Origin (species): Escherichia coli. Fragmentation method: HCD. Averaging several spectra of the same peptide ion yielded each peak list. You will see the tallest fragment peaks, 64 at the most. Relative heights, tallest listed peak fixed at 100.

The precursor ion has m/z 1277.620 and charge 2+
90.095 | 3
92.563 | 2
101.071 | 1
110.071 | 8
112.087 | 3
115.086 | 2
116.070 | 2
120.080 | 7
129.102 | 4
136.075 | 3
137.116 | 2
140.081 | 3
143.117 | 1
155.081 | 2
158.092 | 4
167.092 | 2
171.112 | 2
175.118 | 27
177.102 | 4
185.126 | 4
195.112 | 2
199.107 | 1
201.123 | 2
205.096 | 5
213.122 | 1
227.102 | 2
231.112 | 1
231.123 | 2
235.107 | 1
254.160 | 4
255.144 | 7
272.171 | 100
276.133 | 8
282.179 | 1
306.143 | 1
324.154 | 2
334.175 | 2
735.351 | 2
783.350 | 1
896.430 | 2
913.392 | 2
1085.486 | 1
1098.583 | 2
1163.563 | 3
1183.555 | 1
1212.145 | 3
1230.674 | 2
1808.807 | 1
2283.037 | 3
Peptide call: GFAVTPPELTKDDERYPGH(cam)DPR (prob. 70%); alternatively GFAVTPPELTKDDERYPGHD(cam)PR (prob. 15%)
Positional isomers that this scan does not fully resolve.
Species: Escherichia coli
Fragment annotation (first sequence): 175.118: y1, 272.171: y2, 735.351: y6, 1183.555: y9, 205.096: b2, 276.133: b3, 158.092: y1-NH3, 254.160: y2-H2O, 255.144: y2-NH3, 177.102: a2, 143.117: AV-CO internal, 155.081: PG internal, 171.112: AV internal, 195.112: PP internal, 199.107: TP internal, 201.123: VT internal, 227.102: PE internal, 306.143: PPE-H2O internal, 324.154: PPE internal, 110.071: imm. H, 112.087: imm. R-NH3, 120.080: imm. F, 136.075: imm. Y